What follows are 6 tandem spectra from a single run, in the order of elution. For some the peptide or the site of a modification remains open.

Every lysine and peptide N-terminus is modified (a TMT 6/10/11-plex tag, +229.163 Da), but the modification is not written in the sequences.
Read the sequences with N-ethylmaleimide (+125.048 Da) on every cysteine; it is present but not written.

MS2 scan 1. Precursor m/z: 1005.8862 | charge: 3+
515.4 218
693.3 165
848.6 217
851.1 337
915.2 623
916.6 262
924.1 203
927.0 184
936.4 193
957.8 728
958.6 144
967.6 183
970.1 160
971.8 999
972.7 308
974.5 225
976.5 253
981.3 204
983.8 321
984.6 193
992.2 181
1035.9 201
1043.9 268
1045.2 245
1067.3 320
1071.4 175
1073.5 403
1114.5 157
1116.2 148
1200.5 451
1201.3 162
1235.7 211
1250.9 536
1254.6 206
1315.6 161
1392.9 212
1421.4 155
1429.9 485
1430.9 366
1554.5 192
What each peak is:
1073.5  y8
1071.4  y16++
1200.5  y18++ +EE
1250.9  y19++ +T
515.4  b3 +AVD
693.3  b9++
851.1  b11++ +WE
915.2  b13++ +AG
971.8  b14++ +L
Sequence: AVDTEEGPKWEAGLAPETELGK with an M+1 precursor
Estimated confidence: tentative, 40%
Lower-ranked matches: something else, tentative, 60%
Observed mass: 3014.637 Da (M+1 peak)

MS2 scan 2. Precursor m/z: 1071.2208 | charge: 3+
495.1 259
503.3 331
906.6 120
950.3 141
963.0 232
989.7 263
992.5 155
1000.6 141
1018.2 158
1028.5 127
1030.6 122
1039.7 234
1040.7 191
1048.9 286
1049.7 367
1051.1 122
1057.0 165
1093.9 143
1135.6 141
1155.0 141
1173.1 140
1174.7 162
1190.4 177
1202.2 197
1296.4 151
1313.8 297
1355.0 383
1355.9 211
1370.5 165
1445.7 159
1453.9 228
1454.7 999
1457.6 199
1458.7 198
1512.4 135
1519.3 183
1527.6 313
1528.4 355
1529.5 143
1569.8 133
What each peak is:
495.1  y6++
1313.8  y9 +PLD
1457.6  y11 +GS
1155.0  y17++
1190.4  y18++ +A
503.3  b3 +TGD
989.7  b8
1453.9  b22++
906.6  y14-H2O++
1135.6  b9-NH3
1458.7  y11 isotope
Sequence: TGDVQTASYCMLQGSPLDVLKDER with an M+2 precursor
Estimated confidence: leaning, 80%
Lower-ranked matches: something else, doubtful, 20%
Observed mass: 3210.641 Da (M+2 peak)

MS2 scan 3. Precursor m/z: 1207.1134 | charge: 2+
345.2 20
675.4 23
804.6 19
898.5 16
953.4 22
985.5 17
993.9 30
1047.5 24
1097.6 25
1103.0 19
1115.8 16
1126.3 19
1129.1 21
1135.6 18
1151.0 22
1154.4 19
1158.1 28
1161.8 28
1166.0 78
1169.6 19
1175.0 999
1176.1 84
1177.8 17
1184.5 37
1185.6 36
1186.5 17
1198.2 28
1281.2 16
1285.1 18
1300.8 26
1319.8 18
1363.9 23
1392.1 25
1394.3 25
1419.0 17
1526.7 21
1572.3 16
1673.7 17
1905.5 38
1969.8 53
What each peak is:
675.4  y3 +WLK
345.2  b1 +D
Sequence: DVPASGMYFM[Oxidation]TYEWLK with an M+1 precursor
Estimated confidence: doubtful, 30%
Lower-ranked matches: DVPASGM[Oxidation]YFMTYEWLK with an M+1 precursor, doubtful, 15%; something else, tentative, 55%
Observed mass: 2412.212 Da (M+1 peak)

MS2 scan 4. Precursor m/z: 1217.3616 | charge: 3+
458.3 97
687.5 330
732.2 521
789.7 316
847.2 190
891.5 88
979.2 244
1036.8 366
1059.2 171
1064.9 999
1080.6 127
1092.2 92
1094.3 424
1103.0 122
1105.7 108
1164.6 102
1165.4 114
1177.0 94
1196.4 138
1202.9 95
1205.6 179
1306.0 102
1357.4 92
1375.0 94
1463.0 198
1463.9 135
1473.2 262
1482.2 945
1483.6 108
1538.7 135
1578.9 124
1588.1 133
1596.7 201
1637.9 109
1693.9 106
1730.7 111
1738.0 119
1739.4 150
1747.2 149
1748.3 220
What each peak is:
687.5  y4
1105.7  y8
1463.0  y9 +K
732.2  y9++
789.7  y10++ +D
1596.7  y25++
1064.9  y25+++
1103.0  y26+++ +D
458.3  b2 +ID
979.2  b16++
1036.8  b17++ +D
1094.3  b18++ +D
1375.0  b21++ +KGF
1482.2  b23++ +VD
1538.7  b24++ +L
1588.1  b25++ +V
1637.9  b26++ +V
1092.2  b26+++
1080.6  y16-H2O++
1578.9  b25-H2O++
847.2  y11++ or y19+++
1473.2  b23-H2O++ or b23-NH3++
1463.9  y9 isotope
Sequence: IDGNLVIRPYTPVSSDDDKGFVDLVVK with an M+1 precursor
Estimated confidence: leaning, 80%
Lower-ranked matches: IDGN[Deamidated]LVIRPYTPVSSDDDKGFVDLVVK, doubtful, 5%
Organism: Mus musculus
Observed mass: 3649.063 Da (M+1 peak)

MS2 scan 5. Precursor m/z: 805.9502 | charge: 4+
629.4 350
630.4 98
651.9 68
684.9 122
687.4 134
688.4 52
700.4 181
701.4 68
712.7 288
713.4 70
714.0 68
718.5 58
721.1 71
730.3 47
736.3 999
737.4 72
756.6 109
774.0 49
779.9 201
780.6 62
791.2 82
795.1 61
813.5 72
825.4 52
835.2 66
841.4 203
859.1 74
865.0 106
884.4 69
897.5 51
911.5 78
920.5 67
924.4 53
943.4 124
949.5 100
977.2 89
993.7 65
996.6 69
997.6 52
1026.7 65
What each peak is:
629.4  y4
700.4  y5 +A
813.5  y6 +I
884.4  y7 +A
920.5  b15++
977.2  b16++ +I
1026.7  b17++ +V
943.4  a7
630.4  y4 isotope
701.4  y5 isotope
Sequence: NDANPETHAFVTSPEIVTALAIAGT[Dehydrated]LK
Estimated confidence: doubtful, 35%
Lower-ranked matches: something else, leaning, 65%
Observed mass: 3219.772 Da

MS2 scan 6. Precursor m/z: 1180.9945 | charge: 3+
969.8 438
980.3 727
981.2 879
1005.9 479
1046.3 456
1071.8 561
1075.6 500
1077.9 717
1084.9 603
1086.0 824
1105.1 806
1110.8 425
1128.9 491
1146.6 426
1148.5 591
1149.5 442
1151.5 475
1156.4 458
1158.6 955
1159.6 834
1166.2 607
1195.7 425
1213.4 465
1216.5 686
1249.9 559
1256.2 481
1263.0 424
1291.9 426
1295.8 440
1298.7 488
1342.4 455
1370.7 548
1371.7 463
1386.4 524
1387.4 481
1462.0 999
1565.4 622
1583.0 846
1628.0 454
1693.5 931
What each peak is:
1046.3  y18++
1195.7  y21++ +SLV
1628.0  y30++
1298.7  b23++
1342.4  b24++ +S
Sequence: GQPPGTTVALSLVNEAQYLLVNTSSILELQR
Estimated confidence: doubtful, 30%
Lower-ranked matches: QVQCMSLLESQKPLPDAVLEELQK with an M+2 precursor, doubtful, 5%; something else, leaning, 65%
Observed mass: 3539.962 Da

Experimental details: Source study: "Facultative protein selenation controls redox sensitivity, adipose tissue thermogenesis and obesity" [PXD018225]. The sample is from Mus musculus. The study developed a mass spectrometric method to detect selenium incorporated into proteins in place of sulfur, focusing on thermogenic adipose tissue in mice. It examined facultative selenocysteine incorporation at cysteine sites such as UCP1 C253 and the effect of dietary selenium supplementation. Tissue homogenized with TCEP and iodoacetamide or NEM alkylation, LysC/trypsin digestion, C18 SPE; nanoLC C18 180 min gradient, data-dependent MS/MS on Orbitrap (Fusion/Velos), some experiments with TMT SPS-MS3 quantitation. enzyme=trypsin. Spectra from LTQ Orbitrap Velos, fragmentation method CID. Fragments were measured at unit resolution, so match them within 0.5 m/z.